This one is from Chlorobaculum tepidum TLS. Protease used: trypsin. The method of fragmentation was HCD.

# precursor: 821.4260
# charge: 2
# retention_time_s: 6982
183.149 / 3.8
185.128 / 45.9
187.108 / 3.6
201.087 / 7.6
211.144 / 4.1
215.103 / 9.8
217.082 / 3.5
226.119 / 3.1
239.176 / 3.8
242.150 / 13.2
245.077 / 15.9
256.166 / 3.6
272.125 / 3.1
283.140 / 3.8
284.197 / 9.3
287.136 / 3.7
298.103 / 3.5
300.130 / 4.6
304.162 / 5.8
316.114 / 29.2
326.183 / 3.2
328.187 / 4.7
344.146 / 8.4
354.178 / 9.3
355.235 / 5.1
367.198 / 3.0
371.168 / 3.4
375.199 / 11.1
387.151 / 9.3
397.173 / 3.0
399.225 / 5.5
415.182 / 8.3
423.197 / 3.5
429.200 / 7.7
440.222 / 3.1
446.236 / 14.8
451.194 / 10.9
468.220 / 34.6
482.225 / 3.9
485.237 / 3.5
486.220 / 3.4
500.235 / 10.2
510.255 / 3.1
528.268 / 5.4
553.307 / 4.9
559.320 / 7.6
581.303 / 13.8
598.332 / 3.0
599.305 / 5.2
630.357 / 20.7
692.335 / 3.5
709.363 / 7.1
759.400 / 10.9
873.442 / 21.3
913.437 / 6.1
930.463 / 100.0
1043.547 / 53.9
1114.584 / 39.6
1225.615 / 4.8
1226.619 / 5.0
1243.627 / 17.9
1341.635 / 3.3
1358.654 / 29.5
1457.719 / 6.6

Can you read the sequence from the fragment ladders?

Precursor m/z = 821.4260, charge = 2+, neutral mass = 1640.837 Da.

Here is the y series, read from the C-terminus and starting from water plus a proton (19.018):
y2 304.162: +285.144 = a gap (could be E + R, or V + W, in either order)
y3 375.199: +71.037 = A
y4 446.236: +71.037 = A
y5 559.320: +113.084 = L/I
y6 630.357: +71.037 = A
y7 759.400: +129.043 = E
y8 873.442: +114.042 = N
y9 930.463: +57.021 = G
y10 1043.547: +113.084 = L/I
y11 1114.584: +71.037 = A
y12 1243.627: +129.043 = E
y13 1358.654: +115.027 = D
y14 1457.719: +99.065 = V
MH+ exceeds the last y ion by 184.13, corresponding to a gap (could be A + L/I, in either order)

b-ion ladder, read starting at the N-terminus, from a single proton (1.007):
b2 185.128: +184.121 = a gap (could be A + L/I, in either order)
b3 284.197: +99.069 = V
b4 399.225: +115.028 = D
b5 528.268: +129.043 = E
b6 599.305: +71.037 = A

Together the steps give {184.121}VDEALGNEALAA{285.144}, with each open stretch written as its mass. L stands for leucine or isoleucine, which have the same mass.

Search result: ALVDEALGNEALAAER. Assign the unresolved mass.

184.121 = AL (calculated 184.121)
285.144 = ER (calculated 285.144)
Its calculated mass is 1640.837 Da, and the precursor gives 1640.837.

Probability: 99%
Ions assigned:
  304.162 y2 +ER
  375.199 y3 +A
  446.236 y4 +A
  559.320 y5 +L
  630.357 y6 +A
  759.400 y7 +E
  873.442 y8 +N
  930.463 y9 +G
  1043.547 y10 +L
  1114.584 y11 +A
  1243.627 y12 +E
  1358.654 y13 +D
  1457.719 y14 +V
  185.128 b2 +AL
  284.197 b3 +V
  399.225 b4 +D
  528.268 b5 +E
  599.305 b6 +A
  287.136 y2-NH3
  913.437 y9-NH3
  1225.615 y12-H2O
  1341.635 y13-NH3
  510.255 b5-H2O
  187.108 internal-VD-CO
  201.087 internal-EA
  215.103 internal-VD
  217.082 internal-DE-CO
  242.150 internal-ALG
  245.077 internal-DE
  256.166 internal-ALA
  272.125 internal-AAE
  298.103 internal-DEA-H2O
  316.114 internal-DEA
  328.187 internal-LVD
  344.146 internal-VDE
  415.182 internal-VDEA
  429.200 internal-DEAL
  1226.619 y12-H2O isotope